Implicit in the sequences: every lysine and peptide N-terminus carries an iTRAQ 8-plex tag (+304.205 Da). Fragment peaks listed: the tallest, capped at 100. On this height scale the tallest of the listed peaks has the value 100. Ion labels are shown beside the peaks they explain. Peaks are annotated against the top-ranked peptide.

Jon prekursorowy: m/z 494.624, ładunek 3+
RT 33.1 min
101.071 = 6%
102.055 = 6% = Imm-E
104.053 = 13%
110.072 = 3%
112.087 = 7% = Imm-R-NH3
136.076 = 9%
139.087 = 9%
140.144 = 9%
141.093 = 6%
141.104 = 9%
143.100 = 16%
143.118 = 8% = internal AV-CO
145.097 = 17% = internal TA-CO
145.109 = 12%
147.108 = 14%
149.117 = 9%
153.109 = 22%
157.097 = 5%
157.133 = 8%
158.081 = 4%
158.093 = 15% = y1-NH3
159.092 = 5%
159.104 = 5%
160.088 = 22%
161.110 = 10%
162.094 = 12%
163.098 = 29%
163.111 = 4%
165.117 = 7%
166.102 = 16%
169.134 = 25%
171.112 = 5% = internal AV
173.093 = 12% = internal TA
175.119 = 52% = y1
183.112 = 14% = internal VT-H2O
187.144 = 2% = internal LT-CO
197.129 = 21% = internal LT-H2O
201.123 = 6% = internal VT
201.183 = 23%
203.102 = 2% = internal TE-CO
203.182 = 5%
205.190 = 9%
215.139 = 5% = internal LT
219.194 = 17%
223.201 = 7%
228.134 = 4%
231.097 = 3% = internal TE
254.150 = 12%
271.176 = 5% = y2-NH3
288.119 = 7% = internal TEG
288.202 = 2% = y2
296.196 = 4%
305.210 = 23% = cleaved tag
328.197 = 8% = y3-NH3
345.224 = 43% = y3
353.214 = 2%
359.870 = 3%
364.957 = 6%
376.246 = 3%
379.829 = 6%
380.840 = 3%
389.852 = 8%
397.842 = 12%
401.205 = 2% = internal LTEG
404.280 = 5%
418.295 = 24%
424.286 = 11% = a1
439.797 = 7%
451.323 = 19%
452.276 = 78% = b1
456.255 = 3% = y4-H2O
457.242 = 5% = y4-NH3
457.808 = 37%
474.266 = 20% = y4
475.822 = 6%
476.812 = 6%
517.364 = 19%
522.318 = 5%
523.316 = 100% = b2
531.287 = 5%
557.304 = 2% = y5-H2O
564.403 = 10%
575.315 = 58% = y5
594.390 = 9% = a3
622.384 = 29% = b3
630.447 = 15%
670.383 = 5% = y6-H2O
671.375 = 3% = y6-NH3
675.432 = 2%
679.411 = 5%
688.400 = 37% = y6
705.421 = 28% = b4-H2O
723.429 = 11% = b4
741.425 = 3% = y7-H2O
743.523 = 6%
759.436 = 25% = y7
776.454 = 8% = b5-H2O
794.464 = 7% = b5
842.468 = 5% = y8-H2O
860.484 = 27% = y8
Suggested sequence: FAVTALTEGLR
Reliability: 0.99
Modifications: only the fixed ones
Molecular formula: C60[13C]7H112N17[15N]O19
Theoretical neutral mass: 1480.8556 Da
Explained intensity: 56%
Cleavages seen: 10 of 10
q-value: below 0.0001
Neutral mass: 1480.850 Da

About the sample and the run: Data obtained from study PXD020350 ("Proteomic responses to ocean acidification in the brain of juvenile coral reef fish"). The sample is from Acanthochromis polyacanthus. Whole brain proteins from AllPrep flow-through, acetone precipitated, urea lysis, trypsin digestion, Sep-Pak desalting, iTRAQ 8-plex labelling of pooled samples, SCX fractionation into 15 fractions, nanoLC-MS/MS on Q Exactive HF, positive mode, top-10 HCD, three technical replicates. Recorded for this sample: material: whole brain; time: juvenile, 5 weeks old; extract: protein, tryptic peptides, SCX fractionated; mixed channels: control and elevated CO2 (short-term, long-term, inter-generational) for sensitive and tolerant parental phenotypes. enzyme=trypsin. Acquired on Q Exactive HF.